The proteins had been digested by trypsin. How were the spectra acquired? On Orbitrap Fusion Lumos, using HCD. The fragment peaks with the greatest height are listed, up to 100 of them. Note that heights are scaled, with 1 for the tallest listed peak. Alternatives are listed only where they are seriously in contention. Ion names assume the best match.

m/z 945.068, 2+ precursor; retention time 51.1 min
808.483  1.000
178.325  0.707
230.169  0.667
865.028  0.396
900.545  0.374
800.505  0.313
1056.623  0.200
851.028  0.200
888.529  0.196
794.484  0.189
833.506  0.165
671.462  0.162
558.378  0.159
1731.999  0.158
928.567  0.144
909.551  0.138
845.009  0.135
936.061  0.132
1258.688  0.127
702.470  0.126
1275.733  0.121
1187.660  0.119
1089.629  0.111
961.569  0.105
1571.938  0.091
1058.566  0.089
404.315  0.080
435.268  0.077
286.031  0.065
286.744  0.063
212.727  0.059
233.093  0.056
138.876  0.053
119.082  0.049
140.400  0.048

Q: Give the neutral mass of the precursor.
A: Taking the proton mass 1.00728 off the m/z and then multiplying by 2 gives 1888.121 Da.

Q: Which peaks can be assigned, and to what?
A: 702.47: y5, 833.51: y6 +M, 961.57: y7 +Q, 1089.63: y8 +Q, 845.01: y11(2+) +K[TMT6plex]LE, 888.53: y12(2+) +S, 558.38: b3 +ISK[TMT6plex], 671.46: b4 +L, 800.51: b5 +E, 928.57: b6 +Q, 1056.62: b7 +Q, 1187.66: b8 +M, 1258.69: b9 +A, 808.48: b10(2+) +K[TMT6plex], 865.03: b11(2+) +I, 900.55: b12(2+) +A, 936.06: parent-H2O(2+), 230.17: tag ion

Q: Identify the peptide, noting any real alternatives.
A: ISK[TMT6plex]LEQQMAK[TMT6plex]IAA
Chance of being right: 99%

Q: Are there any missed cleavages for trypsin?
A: After K3 and K10; 2 in total.

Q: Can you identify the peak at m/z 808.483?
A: It is b10(2+) at m/z 808.483: the first 10 residues (ISKLEQQMAK), charge 2+.

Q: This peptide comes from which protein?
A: Coronin-1C (CORO1C, Q9ULV4), residues 462 to 474.